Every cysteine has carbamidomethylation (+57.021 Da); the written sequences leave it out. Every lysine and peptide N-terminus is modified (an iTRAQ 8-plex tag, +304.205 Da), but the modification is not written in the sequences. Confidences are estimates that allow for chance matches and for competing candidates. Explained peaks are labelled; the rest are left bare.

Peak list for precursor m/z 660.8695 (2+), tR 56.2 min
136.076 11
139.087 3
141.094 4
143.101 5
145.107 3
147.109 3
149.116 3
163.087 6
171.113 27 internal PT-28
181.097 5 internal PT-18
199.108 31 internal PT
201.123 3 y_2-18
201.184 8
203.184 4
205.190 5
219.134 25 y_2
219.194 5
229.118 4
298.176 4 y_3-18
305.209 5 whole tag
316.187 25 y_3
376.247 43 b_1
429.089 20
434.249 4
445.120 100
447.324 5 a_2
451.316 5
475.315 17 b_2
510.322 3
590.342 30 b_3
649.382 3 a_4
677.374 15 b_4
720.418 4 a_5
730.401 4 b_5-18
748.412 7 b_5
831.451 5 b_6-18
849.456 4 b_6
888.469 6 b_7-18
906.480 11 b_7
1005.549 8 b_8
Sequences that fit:
* AVN(+0.98)SATGVPTV | firm, 99%
Mods: deamidation on N3; Formula: C50[13C]7H97N14[15N]O20; Intensity explained: 59%; Protein match: Polyadenylate-binding protein 1 (Pabpc1, Q9EPH8); Stretches of unproven order: T10-V11

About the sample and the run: The sample originates from Rattus rattus. Conditions of this sample: material: INS-1E insulinoma cells; strain: INS-1E. Protease used: trypsin. Run on LTQ Orbitrap Velos, fragmented with HCD.